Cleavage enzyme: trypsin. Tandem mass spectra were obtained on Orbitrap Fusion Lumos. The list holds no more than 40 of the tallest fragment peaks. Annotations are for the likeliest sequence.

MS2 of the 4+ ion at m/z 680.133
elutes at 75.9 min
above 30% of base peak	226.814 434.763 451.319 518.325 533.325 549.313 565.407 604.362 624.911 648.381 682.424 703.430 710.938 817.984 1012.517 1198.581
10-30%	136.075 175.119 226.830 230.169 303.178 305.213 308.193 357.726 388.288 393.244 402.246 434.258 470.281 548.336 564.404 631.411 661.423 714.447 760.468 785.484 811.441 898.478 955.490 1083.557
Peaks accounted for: y1 +R at 175.119, y2 +Q at 303.178, y3 +V at 402.246, y4 +F at 549.313, y5 +V at 648.381, y6 +Y at 811.441, y7 +S at 898.478, y8 +G at 955.490, y9 +G at 1012.517, y10 +A at 1083.557, y11 +D at 1198.581, b1 +(tmtpro)-E at 434.258, b2 +V at 533.325, b3 +A at 604.362, b4 +V at 703.430, b6^2+ +IK(tmtpro) at 624.911, b7^2+ +D at 682.424, b8^2+ +G at 710.938, b9^2+ +V at 760.468, b10^2+ +D at 817.984, int(K(tmtpro)D) at 548.336, int(IK(tmtpro)D) at 661.423, imm Y at 136.075, cleaved tag at 305.213
Call: (tmtpro)-EVAVIK(tmtpro)DGVDAGGSYVFVQR (confidence 0.99)
Explained intensity: 63%
Cleavages seen: 18 of 19
Observed mass: 2716.503 Da